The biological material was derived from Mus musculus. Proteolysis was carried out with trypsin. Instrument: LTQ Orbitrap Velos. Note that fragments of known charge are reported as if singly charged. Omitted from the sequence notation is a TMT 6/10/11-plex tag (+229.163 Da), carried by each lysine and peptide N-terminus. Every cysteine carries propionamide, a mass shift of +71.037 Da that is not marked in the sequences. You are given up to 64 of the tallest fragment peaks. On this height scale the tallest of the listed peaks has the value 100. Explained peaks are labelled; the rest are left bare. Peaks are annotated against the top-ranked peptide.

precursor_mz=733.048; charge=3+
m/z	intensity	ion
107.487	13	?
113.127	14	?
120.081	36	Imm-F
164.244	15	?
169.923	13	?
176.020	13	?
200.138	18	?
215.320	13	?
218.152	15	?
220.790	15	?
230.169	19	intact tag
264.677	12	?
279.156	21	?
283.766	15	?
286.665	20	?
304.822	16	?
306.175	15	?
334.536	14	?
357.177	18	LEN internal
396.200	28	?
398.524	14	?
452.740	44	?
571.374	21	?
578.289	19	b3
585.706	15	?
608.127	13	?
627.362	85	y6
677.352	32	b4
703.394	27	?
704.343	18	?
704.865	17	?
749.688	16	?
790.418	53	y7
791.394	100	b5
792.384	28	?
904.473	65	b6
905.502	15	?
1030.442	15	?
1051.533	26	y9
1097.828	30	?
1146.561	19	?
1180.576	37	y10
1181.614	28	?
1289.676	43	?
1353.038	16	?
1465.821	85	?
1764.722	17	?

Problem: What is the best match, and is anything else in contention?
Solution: SSCVNILENFYPLQGGR
Match confidence: 99%